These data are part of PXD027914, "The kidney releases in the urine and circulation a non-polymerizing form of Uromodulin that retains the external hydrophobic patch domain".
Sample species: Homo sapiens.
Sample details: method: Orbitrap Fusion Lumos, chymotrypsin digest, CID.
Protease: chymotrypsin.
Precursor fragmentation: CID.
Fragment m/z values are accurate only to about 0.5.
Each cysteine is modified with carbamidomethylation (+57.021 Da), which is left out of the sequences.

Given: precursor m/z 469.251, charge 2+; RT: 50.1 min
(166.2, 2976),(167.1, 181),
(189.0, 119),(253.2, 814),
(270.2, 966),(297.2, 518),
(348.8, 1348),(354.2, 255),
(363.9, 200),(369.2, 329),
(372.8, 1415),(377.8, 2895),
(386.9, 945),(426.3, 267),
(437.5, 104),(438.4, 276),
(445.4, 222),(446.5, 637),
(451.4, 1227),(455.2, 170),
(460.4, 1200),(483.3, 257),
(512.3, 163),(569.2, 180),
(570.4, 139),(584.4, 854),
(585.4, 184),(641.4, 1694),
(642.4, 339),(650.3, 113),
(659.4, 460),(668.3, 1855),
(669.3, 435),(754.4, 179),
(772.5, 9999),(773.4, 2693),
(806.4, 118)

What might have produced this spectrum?
IRVGGTGMF [99%]

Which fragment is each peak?
y1+ (166.2) | y2+ (297.2) | y3+ (354.2) | y7+ (668.3) | b2+ (270.2) | b3+ (369.2) | b4+ (426.3) | b5+ (483.3) | b6+ (584.4) | b7+ (641.4) | b8+ (772.5) | b8++ (386.9) | y7-H2O+ (650.3) | b2-NH3+ (253.2) | b8-H2O+ (754.4) | precursor-H2O++ (460.4) | b6+ isotope (585.4) | b7+ isotope (642.4) | y7+ isotope (669.3) | b8+ isotope (773.4)

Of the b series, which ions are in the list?
b2, b3, b4, b5, b6, b7 and b8.

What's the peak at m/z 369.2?
Ion: b3+. m/z: 369.2. Corresponds to the first 3 residues (IRV), charge 1+.

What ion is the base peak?
For m/z 772.5, the assignment is b8+: the first 8 residues (IRVGGTGM), charge 1+.

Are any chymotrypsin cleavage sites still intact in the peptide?
No site was missed.